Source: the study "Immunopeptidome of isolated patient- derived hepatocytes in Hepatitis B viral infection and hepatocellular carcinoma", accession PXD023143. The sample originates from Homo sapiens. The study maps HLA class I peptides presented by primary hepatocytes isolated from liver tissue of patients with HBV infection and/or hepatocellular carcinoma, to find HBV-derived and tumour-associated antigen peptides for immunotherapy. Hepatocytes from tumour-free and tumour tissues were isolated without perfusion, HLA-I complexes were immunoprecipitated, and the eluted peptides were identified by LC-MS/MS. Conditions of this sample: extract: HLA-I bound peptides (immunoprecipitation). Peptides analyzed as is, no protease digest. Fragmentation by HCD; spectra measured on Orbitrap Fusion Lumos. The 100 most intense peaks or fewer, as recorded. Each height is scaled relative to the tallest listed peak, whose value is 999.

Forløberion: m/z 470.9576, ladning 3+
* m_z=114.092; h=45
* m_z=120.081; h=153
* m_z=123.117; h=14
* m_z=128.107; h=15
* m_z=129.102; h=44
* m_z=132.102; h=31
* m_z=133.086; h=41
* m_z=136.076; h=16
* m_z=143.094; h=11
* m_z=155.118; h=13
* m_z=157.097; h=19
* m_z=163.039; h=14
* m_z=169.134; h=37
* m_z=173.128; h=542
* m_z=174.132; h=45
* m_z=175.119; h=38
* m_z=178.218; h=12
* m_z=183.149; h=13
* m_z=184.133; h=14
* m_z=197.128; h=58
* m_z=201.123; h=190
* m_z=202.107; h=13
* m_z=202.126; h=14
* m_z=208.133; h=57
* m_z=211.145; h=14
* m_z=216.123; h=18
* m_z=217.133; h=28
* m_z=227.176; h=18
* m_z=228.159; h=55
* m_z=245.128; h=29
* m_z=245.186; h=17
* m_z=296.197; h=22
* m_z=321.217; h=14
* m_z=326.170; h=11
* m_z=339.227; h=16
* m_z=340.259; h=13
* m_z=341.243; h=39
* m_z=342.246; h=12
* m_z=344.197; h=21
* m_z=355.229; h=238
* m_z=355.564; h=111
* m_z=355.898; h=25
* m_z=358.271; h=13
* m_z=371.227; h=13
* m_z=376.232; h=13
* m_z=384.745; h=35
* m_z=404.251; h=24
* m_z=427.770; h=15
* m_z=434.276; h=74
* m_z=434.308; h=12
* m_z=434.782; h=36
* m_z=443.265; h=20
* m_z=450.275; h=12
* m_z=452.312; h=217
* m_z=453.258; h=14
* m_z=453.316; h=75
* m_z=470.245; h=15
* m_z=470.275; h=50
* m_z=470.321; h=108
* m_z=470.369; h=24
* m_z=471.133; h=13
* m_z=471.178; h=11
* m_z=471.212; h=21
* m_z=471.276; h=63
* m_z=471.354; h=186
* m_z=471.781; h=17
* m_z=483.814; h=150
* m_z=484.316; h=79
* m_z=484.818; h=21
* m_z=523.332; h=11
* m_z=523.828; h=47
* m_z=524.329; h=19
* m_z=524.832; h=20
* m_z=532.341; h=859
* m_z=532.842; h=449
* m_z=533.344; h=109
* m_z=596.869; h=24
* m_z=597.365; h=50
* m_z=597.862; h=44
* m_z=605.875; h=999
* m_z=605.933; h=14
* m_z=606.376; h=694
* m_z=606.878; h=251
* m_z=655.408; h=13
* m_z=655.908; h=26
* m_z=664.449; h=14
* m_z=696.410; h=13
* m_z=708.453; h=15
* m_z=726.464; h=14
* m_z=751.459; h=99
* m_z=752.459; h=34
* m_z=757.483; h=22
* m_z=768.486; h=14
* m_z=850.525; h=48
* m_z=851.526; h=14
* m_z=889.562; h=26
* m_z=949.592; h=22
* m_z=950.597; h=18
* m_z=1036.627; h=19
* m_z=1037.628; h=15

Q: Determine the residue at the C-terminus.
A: The residue is arginine (R).

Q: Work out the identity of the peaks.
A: 605.875 = y10++, 532.341 = y9++, 606.376 = y10++ M+1, 173.128 = a2+, 532.842 = y9++ M+1, 606.878 = y10++ M+2, 355.229 = y9+++, 201.123 = b2+, 120.081 = imm. F, 483.814 = y8++, 355.564 = y9+++ M+1, 533.344 = y9++ M+2, 751.459 = y6-NH3+, 484.316 = y8++ M+1, 434.276 = y7++, 197.128 = internal-PV, 597.365 = y10-NH3++, 850.525 = y7-NH3+, 523.828 = y9-NH3++, 174.132 = a2+ M+1, 597.862 = y10-NH3++ M+1, 175.119 = y1+, 169.134 = internal-PV-CO, 434.782 = y7++ M+1, 384.745 = y6++, 752.459 = y6-NH3+ M+1, 245.128 = internal-FP, 217.133 = internal-FP-CO, 355.898 = y9+++ M+2, 404.251 = y10+++, 949.592 = y8-NH3+, 296.197 = internal-PVV, 344.197 = internal-VFP, 484.818 = y8++ M+2, 443.265 = internal-VFPV, 524.832 = y9-NH3++ M+2, 524.329 = y9-NH3++ M+1, 227.176 = internal-LL, 950.597 = y8-NH3+ M+1, 202.126 = b2+ M+1, 768.486 = y6+, 851.526 = y7-NH3+ M+1, 376.232 = y6-NH3++, 655.408 = y11++

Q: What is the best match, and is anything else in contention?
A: TVFPVVPRLLNR (confident)